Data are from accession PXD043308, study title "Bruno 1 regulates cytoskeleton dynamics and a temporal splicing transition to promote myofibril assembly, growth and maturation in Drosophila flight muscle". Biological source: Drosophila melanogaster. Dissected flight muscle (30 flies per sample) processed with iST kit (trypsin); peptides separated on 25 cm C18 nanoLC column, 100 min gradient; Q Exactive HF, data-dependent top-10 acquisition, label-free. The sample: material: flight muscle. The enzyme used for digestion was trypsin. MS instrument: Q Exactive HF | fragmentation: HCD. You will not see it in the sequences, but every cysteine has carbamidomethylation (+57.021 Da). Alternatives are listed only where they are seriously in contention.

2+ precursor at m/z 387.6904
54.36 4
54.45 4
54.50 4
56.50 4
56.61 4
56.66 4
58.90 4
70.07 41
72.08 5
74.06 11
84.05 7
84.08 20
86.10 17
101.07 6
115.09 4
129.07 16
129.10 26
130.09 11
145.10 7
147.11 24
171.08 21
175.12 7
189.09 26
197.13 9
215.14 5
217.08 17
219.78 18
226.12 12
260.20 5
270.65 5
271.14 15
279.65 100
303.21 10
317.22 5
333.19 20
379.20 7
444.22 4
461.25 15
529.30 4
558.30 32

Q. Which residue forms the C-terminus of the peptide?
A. Arginine (R).

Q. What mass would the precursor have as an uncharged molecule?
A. Neutral mass: 773.366 Da; formula: (m/z − 1.00728) × 2.

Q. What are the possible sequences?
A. TDPQTGR (confidence 98%)

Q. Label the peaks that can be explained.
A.
* 70.07 = Imm-P
* 74.06 = a1
* 84.05 = Imm-Q-NH3
* 101.07 = Imm-Q
* 175.12 = y1
* 189.09 = a2
* 217.08 = b2
* 226.12 = internal-PQ
* 270.65 = y5-H2O(2+)
* 271.14 = y5-NH3(2+)
* 279.65 = y5(2+)
* 333.19 = y3
* 444.22 = y4-NH3
* 461.25 = y4
* 558.30 = y5